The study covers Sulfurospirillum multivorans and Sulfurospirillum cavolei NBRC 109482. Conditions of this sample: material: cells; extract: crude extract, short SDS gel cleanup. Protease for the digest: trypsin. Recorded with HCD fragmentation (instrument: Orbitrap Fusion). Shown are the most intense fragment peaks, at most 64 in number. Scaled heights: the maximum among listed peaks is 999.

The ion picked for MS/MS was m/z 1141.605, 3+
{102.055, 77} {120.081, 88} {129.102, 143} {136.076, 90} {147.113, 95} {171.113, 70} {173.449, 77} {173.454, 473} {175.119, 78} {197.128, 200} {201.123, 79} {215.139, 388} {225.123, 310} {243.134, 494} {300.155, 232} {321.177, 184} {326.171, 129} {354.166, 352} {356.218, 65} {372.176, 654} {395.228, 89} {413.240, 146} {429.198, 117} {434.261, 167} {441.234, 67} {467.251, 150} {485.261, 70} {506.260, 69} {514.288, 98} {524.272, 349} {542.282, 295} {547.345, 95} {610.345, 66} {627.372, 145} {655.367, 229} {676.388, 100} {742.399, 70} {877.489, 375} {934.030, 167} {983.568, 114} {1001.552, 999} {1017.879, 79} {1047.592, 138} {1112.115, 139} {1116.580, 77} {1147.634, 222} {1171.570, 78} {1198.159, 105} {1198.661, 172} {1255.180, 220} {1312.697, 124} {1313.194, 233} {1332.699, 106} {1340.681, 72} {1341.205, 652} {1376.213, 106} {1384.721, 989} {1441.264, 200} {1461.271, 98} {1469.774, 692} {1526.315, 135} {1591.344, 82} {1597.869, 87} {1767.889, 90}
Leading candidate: ELELGLSGDNTAEQVIRPTGLLDPEVEILSSK (high, 99%)
PTMs: none; Calculated mass: 3421.7828 Da; Source protein: UvrABC system protein B (uvrB, A0AA86APN1); Position in protein: 400-431; Organism: Sulfurospirillum multivorans; Order not shown by the fragments: E1-L2, P18-L22, P24-V26
Peak labels:
- 1001.552: y9
- 1384.721: y26^2
- 1469.774: y28^2
- 372.176: b3
- 1341.205: y25^2
- 243.134: b2
- 215.139: a2
- 877.489: y16^2
- 354.166: b3-H2O
- 524.272: b5-H2O
- 225.123: b2-H2O
- 542.282: b5
- 1313.194: y24^2 iso1
- 300.155: int ELG
- 655.367: b6
- 1147.634: y21^2
- 1255.180: y23^2
- 1441.264: y27^2
- 321.177: y3
- 1198.661: y22^2 iso1
- 934.030: y17^2
- 434.261: y4
- 467.251: b4-H2O
- 413.240: int LELG
- 627.372: a6
- 129.102: y1-H2O
- 1112.115: y20^2
- 1047.592: y19^2
- 1526.315: y29^2
- 326.171: int LDP
- 1312.697: y24^2
- 983.568: y18^2
- 1376.213: y26-NH3^2
- 1332.699: y25-NH3^2
- 1198.159: y22^2
- 676.388: y6
- 514.288: a5
- 1461.271: y28-NH3^2
- 547.345: y5
- 147.113: y1
- 1597.869: y15
- 201.123: int LS
- 1017.879: y29^3
- 102.055: a1
- 1116.580: y10
- 171.113: int LG
- 742.399: b7
- 485.261: b4
- 356.218: int LEL